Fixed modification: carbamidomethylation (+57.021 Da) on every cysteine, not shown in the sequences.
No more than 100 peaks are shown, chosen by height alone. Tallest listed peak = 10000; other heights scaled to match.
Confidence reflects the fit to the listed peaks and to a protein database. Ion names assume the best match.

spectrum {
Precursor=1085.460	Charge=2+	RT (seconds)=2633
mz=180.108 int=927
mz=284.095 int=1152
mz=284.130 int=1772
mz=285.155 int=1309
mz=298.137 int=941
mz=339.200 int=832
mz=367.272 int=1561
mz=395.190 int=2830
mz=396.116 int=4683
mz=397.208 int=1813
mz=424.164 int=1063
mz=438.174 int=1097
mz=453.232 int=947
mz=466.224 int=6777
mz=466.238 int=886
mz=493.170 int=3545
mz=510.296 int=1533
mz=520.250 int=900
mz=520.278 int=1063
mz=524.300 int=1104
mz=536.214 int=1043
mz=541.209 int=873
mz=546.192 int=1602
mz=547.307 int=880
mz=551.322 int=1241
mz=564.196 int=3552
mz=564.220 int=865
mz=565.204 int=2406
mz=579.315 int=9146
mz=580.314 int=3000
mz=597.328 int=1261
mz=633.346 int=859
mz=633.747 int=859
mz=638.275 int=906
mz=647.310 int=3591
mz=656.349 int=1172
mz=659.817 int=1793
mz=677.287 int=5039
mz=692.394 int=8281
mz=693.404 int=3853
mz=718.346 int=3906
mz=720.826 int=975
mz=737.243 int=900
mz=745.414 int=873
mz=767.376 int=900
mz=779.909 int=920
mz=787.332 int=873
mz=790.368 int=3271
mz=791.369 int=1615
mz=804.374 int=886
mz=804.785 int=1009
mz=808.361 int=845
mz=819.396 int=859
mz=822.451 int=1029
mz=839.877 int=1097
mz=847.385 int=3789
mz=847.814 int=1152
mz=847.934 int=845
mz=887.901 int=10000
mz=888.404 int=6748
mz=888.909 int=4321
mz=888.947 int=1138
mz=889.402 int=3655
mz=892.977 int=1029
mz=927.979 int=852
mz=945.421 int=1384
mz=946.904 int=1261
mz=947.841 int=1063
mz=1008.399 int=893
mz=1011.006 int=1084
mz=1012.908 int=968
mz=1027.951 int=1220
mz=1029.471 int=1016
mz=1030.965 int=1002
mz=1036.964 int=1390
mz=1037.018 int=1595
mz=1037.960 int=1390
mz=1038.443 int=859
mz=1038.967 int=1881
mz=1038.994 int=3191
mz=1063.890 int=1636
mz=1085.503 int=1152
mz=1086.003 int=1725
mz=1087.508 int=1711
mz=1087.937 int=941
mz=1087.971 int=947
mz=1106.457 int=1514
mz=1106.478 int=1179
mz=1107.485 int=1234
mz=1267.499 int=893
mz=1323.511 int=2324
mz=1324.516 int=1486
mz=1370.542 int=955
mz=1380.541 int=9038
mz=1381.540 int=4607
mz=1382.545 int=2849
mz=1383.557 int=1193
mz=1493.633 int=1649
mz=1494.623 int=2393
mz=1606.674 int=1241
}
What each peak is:
  647.310 y7
  718.346 y8 +A
  1106.478 y12
  633.747 y13++ +C
  1380.541 y15 +GG
  1493.633 y16 +I
  887.901 y19++ +PAL
  945.421 y20++ +D
  396.116 b3 +S[Phospho]LD
  493.170 b4 +P
  564.196 b5 +A
  677.287 b6 +L
  790.368 b7 +I
  847.385 b8 +G
  1323.511 b13
  298.137 b3-H3PO4
  395.190 b4-H3PO4
  466.224 b5-H3PO4
  546.192 b5-H2O
  579.315 b6-H3PO4
  692.394 b7-H3PO4
  536.214 a5
  819.396 a8
  397.208 int. LDPA
  565.204 b5 iso1
  580.314 b6-H3PO4 iso1
  693.404 b7-H3PO4 iso1
  791.369 b7 iso1
  888.404 y19++ iso1
  888.909 y19++ iso2
  889.402 y19++ iso3
  1107.485 y12 iso1
  1324.516 b13 iso1
  1381.540 y15 iso1
  1382.545 y15 iso2
  1383.557 y15 iso3
  1494.623 y16 iso1
Best candidate: S[Phospho]LDPALIGGCGSDEAGAEGSAR
Match probability: 99%
Chemical formula: C83H137N26O38PS
Theoretical neutral mass: 2168.9045 Da
Explained intensity: 64%
Bonds covered: 12 of 21
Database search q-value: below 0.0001
Taxon: Homo sapiens
Observed mass: 2168.905 Da

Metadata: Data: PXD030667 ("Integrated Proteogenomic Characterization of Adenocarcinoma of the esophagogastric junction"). The sample was obtained from Homo sapiens. The peptides come from proteins digested with trypsin. Instrument used: autoflex.